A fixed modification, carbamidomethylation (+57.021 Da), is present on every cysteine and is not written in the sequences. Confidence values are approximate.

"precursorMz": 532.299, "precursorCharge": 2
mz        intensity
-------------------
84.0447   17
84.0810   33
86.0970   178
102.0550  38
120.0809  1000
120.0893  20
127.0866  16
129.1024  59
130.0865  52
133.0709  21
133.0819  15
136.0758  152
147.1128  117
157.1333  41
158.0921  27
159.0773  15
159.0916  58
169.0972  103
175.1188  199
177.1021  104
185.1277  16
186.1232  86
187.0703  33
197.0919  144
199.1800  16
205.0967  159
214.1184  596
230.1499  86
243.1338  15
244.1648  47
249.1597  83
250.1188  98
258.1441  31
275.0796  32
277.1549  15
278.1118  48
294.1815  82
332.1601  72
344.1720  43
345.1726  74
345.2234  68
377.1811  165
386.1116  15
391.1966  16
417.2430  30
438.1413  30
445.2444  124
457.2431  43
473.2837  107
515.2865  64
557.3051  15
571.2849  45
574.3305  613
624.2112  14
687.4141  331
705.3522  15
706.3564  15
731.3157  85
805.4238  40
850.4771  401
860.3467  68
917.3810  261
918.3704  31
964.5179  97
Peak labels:
175.1188  y1 +R
345.2234  y3 +GL
473.2837  y4 +Q
574.3305  y5 +T
687.4141  y6 +I
850.4771  y7 +Y
964.5179  y8 +N
214.1184  b2 +VN
377.1811  b3 +Y
158.0921  y1-NH3
557.3051  y5-NH3
197.0919  b2-NH3
186.1232  a2
249.1597  int(YI-CO)
250.1188  int(NY-CO)
277.1549  int(YI)
278.1118  int(NY)
391.1966  int(NYI)
84.0447  Q-NH3 immonium
86.0970  L/I immonium
136.0758  Y immonium
Proposed peptide: VNYITQGLR 0.99
Modifications: none
Formula: C47H78N14O14
Cleavages seen: 7 of 8
Neutral mass: 1062.583 Da
Residues the ladder does not order: G7-L8

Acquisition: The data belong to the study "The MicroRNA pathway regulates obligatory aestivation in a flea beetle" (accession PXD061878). Species: Psylliodes chrysocephalus. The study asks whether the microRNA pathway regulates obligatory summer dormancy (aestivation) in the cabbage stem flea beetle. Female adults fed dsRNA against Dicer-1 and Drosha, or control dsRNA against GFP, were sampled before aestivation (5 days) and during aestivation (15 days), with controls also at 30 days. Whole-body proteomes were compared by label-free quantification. Recorded for this sample: material: whole body, adult females (pool of 4). Cleaved with trypsin. Fragment spectra were generated by HCD and measured on Q Exactive.